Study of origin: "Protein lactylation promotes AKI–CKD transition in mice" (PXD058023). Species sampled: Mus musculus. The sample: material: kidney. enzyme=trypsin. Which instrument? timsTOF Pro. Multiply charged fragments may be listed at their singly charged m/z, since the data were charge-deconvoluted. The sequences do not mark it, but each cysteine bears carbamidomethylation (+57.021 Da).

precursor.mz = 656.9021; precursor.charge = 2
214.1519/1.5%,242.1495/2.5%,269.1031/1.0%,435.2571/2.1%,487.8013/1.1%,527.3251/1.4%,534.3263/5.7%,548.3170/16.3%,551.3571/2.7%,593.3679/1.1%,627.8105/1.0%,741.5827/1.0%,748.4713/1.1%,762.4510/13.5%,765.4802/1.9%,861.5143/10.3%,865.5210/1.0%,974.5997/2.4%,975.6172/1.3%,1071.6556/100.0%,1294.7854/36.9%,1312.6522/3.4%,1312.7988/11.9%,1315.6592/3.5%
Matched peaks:
a2	214.1519
b2	242.1495
b4-NH3	435.2571
y7^2	487.8013
b5-NH3	534.3263
y4	548.3170
b5	551.3571
b6-NH3	748.4713
y5	762.4510
b6	765.4802
y6	861.5143
y7	974.5997
y8	1071.6556
prec	1312.7988
Candidate: QLPLVK[hydroxyisobutyryl]PYLR, 90%
Mods: hydroxyisobutyrylation on K6
Chemical formula: C63H105N15O15
Intensity explained: 77%
Cleavages seen: 5 of 9
Measured neutral mass: 1311.790 Da
Stretches of unproven order: Q1-L2, P7-R10